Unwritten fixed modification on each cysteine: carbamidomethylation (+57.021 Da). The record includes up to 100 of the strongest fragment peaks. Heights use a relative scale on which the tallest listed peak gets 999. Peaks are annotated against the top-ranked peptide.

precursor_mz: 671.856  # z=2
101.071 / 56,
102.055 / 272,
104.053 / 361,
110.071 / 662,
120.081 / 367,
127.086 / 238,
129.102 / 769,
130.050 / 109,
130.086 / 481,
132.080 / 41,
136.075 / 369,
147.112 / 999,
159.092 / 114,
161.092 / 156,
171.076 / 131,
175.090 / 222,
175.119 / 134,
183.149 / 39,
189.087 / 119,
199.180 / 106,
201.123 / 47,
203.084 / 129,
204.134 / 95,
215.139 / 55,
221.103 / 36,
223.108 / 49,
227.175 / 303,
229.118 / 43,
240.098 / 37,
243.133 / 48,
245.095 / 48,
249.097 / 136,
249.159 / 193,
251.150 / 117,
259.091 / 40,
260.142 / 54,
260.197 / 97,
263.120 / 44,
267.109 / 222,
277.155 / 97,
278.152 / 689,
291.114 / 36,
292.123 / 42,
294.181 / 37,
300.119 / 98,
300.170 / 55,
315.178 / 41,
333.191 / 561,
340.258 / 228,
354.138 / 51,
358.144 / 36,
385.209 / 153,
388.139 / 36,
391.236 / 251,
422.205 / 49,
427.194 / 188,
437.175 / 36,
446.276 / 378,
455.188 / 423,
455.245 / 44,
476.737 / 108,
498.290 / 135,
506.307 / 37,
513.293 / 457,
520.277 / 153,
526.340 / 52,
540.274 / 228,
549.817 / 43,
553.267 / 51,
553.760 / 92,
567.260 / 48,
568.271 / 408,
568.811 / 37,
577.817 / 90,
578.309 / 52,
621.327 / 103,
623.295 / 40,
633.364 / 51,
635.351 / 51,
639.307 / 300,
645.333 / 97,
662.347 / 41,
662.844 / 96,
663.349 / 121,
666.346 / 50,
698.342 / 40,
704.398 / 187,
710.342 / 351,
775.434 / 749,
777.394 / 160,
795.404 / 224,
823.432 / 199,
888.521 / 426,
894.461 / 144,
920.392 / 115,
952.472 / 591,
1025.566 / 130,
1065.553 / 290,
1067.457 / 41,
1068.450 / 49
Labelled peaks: 102.055 = immonium E | 104.053 = immonium M | 110.071 = immonium H | 129.102 = y1-H2O | 130.086 = y1-NH3 | 147.112 = y1 | 161.092 = a2 | 171.076 = b2-H2O | 189.087 = b2 | 215.139 = int IE-CO | 243.133 = int IE | 249.097 = int EH-H2O | 251.150 = int HL | 260.142 = y2-H2O | 267.109 = int EH | 278.152 = y2 | 300.119 = b3-H2O | 354.138 = int SEH | 385.209 = int AAIE | 391.236 = y3 | 427.194 = a4 | 437.175 = b4-H2O | 455.188 = b4 | 476.737 = b9^2 | 513.293 = y9^2 | 520.277 = y4 | 540.274 = a5 | 568.271 = b5 | 568.811 = y10-H2O^2 | 577.817 = y10^2 | 621.327 = y11^2 | 633.364 = y5 | 639.307 = b6 | 662.844 = precursor-H2O^2 | 663.349 = precursor-H2O^2+i | 704.398 = y6 | 710.342 = b7 | 775.434 = y7 | 823.432 = b8 | 888.521 = y8 | 952.472 = b9 | 1025.566 = y9 | 1065.553 = b10
Peptide: TSEHLAAIEIMK, probability 99%
PTMs: none | Calculated mass: 1341.6962 Da | Share of listed intensity explained: 65% | Order taken from the database: none

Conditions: Source organism: Homo sapiens. Conditions of this sample: strain: K562; treatment: none (nuclear proteome); extract: nuclear extract, FASP digest; method: label-free, SAX fractionation; fraction: SAX pH 8. Fragmentation technique: HCD.